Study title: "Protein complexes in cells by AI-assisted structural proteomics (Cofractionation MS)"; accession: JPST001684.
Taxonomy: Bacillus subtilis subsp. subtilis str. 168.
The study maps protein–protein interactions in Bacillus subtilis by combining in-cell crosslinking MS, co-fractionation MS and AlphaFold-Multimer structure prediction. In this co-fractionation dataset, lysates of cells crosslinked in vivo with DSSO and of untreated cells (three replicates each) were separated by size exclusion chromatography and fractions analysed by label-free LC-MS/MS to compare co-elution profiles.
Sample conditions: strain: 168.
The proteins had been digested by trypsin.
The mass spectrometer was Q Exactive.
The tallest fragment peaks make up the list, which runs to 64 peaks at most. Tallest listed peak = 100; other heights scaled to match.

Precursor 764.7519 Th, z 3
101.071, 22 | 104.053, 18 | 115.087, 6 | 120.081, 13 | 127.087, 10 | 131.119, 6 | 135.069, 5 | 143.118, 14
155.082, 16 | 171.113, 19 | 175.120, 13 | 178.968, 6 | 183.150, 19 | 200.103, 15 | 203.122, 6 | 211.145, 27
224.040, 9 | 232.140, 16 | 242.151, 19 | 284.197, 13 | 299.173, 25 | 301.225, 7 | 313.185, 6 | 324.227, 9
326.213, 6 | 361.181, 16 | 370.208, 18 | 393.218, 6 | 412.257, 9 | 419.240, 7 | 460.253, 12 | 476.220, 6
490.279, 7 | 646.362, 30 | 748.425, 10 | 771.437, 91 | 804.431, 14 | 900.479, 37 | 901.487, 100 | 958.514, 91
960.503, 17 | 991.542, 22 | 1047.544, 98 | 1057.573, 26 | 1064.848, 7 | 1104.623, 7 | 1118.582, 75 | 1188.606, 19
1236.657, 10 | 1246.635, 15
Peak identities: y1 = 175.120 | y3 = 419.240 | y4 = 490.279 | y6 = 646.362 | y8 = 804.431 | y9 = 901.487 | y10 = 958.514 | y11 = 1057.573 | y12 = 1188.606 | b2 = 211.145 | b9 = 991.542 | b10 = 1104.623 | a2 = 183.150 | internal PII = 324.227 | immonium M = 104.053 | immonium F = 120.081
Likeliest peptide: LPKDPETPIIMVGPGTGVAPFR
Confidence: 99%
Competing matches: none
PTMs: none
Precursor error: -0.4 ppm
Intensity explained: 39%
Cleavages seen: 11 of 21
Order not fixed by the main ion series: L1-P2, K3-I9, G15-T16, G17-V18, P20-F21